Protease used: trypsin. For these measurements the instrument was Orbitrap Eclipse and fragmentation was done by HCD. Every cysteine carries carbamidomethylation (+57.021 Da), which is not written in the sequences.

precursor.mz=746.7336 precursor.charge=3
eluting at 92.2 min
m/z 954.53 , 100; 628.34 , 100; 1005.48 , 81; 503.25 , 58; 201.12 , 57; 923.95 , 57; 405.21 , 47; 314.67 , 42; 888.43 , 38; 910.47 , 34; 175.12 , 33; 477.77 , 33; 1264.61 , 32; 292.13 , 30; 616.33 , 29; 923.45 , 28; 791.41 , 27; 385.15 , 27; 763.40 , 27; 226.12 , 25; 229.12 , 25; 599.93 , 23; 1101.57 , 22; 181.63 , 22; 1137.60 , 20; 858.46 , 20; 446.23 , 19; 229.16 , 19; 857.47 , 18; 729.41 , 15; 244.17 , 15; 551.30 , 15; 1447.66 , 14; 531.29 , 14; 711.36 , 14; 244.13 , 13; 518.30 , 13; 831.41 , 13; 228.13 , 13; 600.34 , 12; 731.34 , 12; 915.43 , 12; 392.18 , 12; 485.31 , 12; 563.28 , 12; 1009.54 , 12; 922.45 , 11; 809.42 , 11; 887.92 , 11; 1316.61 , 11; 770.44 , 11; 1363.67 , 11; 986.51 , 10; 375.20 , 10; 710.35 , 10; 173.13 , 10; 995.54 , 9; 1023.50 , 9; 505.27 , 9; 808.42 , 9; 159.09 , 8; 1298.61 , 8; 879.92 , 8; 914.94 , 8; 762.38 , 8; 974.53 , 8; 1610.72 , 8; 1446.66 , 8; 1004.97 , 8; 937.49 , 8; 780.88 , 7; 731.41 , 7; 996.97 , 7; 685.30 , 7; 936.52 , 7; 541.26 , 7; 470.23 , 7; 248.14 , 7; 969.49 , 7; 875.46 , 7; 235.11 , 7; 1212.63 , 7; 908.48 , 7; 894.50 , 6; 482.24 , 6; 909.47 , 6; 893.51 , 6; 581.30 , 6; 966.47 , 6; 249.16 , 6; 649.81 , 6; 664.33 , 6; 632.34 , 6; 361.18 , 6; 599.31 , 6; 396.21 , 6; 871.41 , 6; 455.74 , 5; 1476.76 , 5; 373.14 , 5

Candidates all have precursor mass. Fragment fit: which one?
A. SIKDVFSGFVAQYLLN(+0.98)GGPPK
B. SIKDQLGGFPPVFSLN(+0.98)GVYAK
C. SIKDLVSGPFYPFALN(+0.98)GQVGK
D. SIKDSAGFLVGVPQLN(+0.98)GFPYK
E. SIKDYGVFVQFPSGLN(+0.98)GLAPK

Best fit: E
Match counts for b and y ions: 3 for A, 1 for B, 1 for C, 1 for D and 16 for E.

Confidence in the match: high, 99%
Marked peaks: 173.13 [a(2)], 201.12 [b(2)], 244.17 [y(2)], 375.20 [int(FVQ)], 455.74 [b(8)^2+], 470.23 [int(PSGLN(+0.98))], 477.77 [y(10)^2+], 485.31 [y(5)], 505.27 [b(9)^2+], 551.30 [y(11)^2+], 600.34 [y(6)], 664.33 [b(6)], 763.40 [b(7)], 770.44 [y(8)], 857.47 [y(9)], 910.47 [b(8)], 936.52 [y(10)-H2O], 954.53 [y(10)], 1009.54 [b(9)], 1137.60 [b(10)], 1212.63 [y(12)-NH3]